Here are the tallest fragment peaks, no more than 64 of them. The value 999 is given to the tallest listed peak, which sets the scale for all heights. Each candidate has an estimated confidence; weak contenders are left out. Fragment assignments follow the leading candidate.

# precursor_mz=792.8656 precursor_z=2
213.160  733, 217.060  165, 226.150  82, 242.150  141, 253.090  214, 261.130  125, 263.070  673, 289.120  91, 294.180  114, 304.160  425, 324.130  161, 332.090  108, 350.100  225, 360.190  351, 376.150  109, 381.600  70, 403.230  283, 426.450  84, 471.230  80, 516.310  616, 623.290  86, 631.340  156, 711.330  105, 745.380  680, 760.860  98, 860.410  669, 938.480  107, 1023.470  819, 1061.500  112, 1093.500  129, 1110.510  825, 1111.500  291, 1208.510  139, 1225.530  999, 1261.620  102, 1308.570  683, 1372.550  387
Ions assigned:
| m/z | ion |
|---|---|
| 304.160 | y_2 |
| 403.230 | y_3 |
| 516.310 | y_4 |
| 631.340 | y_5 |
| 745.380 | y_6 |
| 860.410 | y_7 |
| 1023.470 | y_8 |
| 1110.510 | y_9 |
| 1225.530 | y_10 |
| 1372.550 | y_11 |
| 213.160 | b_2 |
| 360.190 | b_3 |
| 1208.510 | y_10-NH3 |
| 1308.570 | y_11-CH4SO |
| 760.860 | precursor-CH4SO^2 |
| 263.070 | internal-M[Oxidation]D |
| 332.090 | internal-M[Oxidation]DS-H2O |
| 350.100 | internal-M[Oxidation]DS |
| 376.150 | internal-IM[Oxidation]D |
First choice: VIM[Oxidation]DSYDNDLVER
Est. probability: 99%
Theoretical neutral mass: 1583.7137 Da; Matched intensity: 80%; Organism: Rattus norvegicus; Termini: one end was not made by the enzyme

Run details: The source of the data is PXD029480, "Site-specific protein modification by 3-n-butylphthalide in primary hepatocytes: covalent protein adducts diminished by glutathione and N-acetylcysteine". The biological source of the sample is Rattus norvegicus. Digestion of the proteins employed trypsin. Analysis was carried out on Q Exactive HF-X.